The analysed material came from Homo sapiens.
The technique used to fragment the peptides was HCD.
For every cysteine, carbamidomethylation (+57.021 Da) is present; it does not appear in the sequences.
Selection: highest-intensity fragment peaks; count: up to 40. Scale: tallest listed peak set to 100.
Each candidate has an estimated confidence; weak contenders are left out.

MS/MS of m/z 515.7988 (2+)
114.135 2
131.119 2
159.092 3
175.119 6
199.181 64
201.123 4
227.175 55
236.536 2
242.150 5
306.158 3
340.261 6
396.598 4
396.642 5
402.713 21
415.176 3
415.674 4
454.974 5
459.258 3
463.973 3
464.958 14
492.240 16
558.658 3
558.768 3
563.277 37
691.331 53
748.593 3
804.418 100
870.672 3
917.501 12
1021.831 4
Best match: LLLQAWMR
Conf.: near certain, 99%
Elemental formula: C48H79N13O10S
Cleavages seen: 7 of 7
Protein: CMT1A duplicated region transcript 15 protein (CDRT15, Q96T59)
Taxon: Homo sapiens
Measured neutral mass: 1029.583 Da
Residues the ladder does not order: none
What each peak is: y6 804.418 | a2 199.181 | b2 227.175 | y5 691.331 | y4 563.277 | y6²⁺ 402.713 | y3 492.240 | y7 917.501 | b3 340.261 | y1 175.119 | LQ internal 242.150 | y7²⁺ 459.258 | W immonium 159.092 | y2 306.158